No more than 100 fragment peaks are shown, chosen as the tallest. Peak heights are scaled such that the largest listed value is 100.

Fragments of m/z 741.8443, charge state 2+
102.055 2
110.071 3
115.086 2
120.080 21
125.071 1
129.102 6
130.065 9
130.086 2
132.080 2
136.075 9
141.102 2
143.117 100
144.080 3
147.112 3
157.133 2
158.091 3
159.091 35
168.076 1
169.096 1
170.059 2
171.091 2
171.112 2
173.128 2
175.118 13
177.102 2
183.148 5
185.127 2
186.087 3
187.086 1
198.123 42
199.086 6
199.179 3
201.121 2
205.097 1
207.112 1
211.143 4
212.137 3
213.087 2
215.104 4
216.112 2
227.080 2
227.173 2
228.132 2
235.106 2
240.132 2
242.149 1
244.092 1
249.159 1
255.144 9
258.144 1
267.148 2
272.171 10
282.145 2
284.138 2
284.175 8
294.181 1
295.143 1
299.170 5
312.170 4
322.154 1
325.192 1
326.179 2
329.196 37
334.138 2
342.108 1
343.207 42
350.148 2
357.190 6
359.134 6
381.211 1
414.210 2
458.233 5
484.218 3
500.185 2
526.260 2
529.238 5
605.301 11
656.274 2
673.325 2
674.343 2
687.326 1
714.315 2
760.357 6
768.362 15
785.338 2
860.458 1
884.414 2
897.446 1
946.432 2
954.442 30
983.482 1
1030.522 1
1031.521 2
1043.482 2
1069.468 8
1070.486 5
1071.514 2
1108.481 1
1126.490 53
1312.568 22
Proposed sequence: (+57.02)-LWGDWYFDAPR
Estimated confidence: good
Modified residues: carbamidomethylation on the N-terminus; Formula: C72H91N17O18; Calculated mass: 1481.6728 Da; Precursor mass error: +0.8 ppm; Bond coverage: 10 of 10; Organism: Phaeodactylum tricornutum; Neutral mass: 1481.674 Da; Order not shown by the fragments: none
Marked peaks:
120.080  imm(F)
136.075  imm(Y)
141.102  int. AP-CO
143.117  a1
158.091  y1-NH3
159.091  imm(W)
169.096  int. AP
171.112  b1
175.118  y1
255.144  y2-NH3
272.171  y2
322.154  int. WY-CO
326.179  y3-NH3
329.196  a2
334.138  int. FDA
343.207  y3
350.148  int. WY
357.190  b2
359.134  int. WGD
414.210  b3
458.233  y4
529.238  b4
605.301  y5
768.362  y6
954.442  y7
1069.468  y8
1108.481  y9-H2O
1126.490  y9
1312.568  y10

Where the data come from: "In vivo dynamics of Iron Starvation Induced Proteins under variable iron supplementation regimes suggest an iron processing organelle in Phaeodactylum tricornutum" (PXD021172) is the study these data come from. Species: Phaeodactylum tricornutum. The study follows the in vivo localisation of fluorescently tagged iron starvation induced proteins in the diatom Phaeodactylum tricornutum under different iron sources and iron status. A global proteomic analysis compared iron-deficient cells with iron-deficient cells exposed to the siderophore-analogue gallium-desferrichrome (Ga(III)-DFCH) to identify cellular responses to siderophores. The digestion used trypsin. Spectrometer: Q Exactive Plus.